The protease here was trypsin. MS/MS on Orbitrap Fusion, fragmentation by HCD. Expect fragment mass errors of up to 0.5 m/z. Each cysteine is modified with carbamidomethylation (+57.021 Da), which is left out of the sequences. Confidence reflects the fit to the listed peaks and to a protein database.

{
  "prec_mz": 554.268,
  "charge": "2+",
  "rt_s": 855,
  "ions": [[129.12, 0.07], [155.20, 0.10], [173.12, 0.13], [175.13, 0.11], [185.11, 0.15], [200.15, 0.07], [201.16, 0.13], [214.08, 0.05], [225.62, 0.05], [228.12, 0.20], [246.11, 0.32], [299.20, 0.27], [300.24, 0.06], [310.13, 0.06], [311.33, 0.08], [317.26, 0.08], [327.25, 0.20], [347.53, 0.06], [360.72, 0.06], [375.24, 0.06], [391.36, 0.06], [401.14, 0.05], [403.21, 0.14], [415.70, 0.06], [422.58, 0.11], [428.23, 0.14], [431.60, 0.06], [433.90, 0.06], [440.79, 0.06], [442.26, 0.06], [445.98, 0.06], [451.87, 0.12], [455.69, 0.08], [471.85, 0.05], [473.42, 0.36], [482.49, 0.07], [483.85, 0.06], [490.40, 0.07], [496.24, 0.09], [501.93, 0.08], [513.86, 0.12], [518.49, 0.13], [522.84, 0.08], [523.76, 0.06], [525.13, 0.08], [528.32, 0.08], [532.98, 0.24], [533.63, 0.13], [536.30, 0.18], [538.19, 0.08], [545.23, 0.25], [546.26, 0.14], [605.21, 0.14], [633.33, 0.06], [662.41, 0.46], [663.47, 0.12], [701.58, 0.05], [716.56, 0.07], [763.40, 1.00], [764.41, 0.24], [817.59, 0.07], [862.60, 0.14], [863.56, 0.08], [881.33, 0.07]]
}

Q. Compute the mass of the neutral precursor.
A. Applying (m/z − 1.00728) × 2 yields 1106.521 Da.

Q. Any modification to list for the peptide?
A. Nope.

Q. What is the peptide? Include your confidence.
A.
1) SGTVTGSDVER: confident, 99%

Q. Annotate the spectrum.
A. [(175.13, "y1+"), (228.12, "b3-H2O+"), (246.11, "b3+"), (317.26, "a4+"), (327.25, "b4-H2O+"), (403.21, "y3+"), (428.23, "b5-H2O+"), (473.42, "y9-H2O++"), (482.49, "y9++"), (518.49, "y4+"), (545.23, "parent-H2O++"), (605.21, "y5+"), (662.41, "y6+"), (663.47, "y6+ 13C"), (763.40, "y7+"), (764.41, "y7+ 13C"), (862.60, "y8+"), (863.56, "y8+ 13C")]

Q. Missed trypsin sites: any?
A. Missed sites: 0.

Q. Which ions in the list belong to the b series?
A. b3.

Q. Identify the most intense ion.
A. You are looking at y7+ at m/z 763.40, which corresponds to the last 7 residues (TGSDVER), charge 1+.